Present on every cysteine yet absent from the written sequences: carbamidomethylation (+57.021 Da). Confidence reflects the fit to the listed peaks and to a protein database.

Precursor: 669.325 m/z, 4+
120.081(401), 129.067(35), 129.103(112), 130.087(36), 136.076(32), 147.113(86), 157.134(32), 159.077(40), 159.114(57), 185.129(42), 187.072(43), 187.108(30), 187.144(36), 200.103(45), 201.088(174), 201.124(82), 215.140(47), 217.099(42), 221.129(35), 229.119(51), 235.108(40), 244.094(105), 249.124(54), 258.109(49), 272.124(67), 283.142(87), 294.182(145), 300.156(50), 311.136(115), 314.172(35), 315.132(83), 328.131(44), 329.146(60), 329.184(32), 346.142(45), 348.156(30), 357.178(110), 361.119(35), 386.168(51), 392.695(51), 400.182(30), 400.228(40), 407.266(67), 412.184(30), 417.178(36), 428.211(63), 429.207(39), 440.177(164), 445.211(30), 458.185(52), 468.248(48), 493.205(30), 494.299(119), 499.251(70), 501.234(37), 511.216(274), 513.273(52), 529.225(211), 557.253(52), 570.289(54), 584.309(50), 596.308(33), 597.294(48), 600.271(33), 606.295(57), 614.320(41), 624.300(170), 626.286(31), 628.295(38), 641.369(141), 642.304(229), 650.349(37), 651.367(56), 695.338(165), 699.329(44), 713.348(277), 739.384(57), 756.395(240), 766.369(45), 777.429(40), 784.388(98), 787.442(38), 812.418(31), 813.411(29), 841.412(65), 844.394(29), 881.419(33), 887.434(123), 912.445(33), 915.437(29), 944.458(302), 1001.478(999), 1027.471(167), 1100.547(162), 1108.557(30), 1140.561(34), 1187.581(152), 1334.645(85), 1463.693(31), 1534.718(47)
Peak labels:
147.113: y1
294.182: y2
407.266: y3
494.299: y4
641.369: y5
756.395: y6
887.434: y7
944.458: y8
1001.478: y9
1100.547: y10
1187.581: y11
1334.645: y12
1463.693: y13
1534.718: y14
187.072: b2
258.109: b3
329.146: b4
458.185: b5
529.225: b6
713.348: b8
784.388: b9
841.412: b10
912.445: b11
1027.471: b12
1140.561: b13
129.103: y1-H2O
130.087: y1-NH3
311.136: b4-H2O
440.177: b5-H2O
511.216: b6-H2O
624.300: b7-H2O
695.338: b8-H2O
766.369: b9-H2O
159.077: a2
501.234: a6
813.411: a10
129.067: int. GA
157.134: int. AL-CO
159.114: int. SV-CO
185.129: int. AL
187.108: int. SV
200.103: int. GAA
201.088: int. AE
201.124: int. SL
217.099: int. FS-H2O
229.119: int. DI
235.108: int. FS
244.094: int. GAD
272.124: int. AAE
300.156: int. ADI
314.172: int. EAL
315.132: int. AGAD
348.156: int. AEF
357.178: int. GADI
361.119: int. GGMD
120.081: F immonium
Call: EGAAEALAAGADIAEFSVGGMDFSLFK (confidence 99%)
Modifications: none
Chemical formula: C119H180N28O40S
Share of listed intensity explained: 76%
Protein's organism: Homo sapiens
Neutral mass: 2673.271 Da
Order taken from the database: E1-G2, L7-A8

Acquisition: The sample is from Homo sapiens. The digestion used trypsin. Fragmented using HCD.